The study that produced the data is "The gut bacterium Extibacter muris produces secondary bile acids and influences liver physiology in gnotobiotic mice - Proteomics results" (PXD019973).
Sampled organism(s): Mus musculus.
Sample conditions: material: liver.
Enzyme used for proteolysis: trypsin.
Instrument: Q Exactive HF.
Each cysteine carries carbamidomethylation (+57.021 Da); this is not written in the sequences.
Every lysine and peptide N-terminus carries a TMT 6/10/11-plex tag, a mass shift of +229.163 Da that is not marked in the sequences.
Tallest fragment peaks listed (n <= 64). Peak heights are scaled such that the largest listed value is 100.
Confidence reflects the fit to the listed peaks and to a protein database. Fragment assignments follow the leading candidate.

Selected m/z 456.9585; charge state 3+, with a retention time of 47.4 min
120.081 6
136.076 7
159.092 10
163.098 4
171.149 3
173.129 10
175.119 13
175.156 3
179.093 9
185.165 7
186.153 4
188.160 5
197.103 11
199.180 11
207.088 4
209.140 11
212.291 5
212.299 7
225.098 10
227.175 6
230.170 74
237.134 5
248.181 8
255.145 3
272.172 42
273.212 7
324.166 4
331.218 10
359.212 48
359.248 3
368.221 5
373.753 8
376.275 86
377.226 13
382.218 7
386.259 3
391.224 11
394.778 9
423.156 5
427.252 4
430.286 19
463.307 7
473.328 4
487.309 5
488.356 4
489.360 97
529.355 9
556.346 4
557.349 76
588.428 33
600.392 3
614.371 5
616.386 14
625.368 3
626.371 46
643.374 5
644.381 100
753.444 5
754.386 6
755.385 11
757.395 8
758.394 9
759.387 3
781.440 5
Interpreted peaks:
mz,ion
197.103,internal-SH-CO
207.088,internal-SH-H2O
209.140,internal-HV-CO
225.098,internal-SH
230.170,intact tag
237.134,internal-HV
324.166,internal-VSH
331.218,a1
359.212,b1
359.248,y1-NH3
376.275,y1
382.218,b5-H2O++
391.224,b5++
430.286,a2
489.360,y2
529.355,a3
557.349,b3
588.428,y3
616.386,a4
626.371,b4-H2O
644.381,b4
753.444,a5
781.440,b5
Suggested sequence: EVVSHVIK, 99%
Modified residues: only the fixed ones; Molecular formula: C57[13C]8H111N13[15N]2O16; Precursor error: -0.4 ppm; Cleavages seen: 6 of 7; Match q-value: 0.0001; Protein match: 4-hydroxyphenylpyruvate dioxygenase (Hpd, P49429); Neutral mass: 1367.854 Da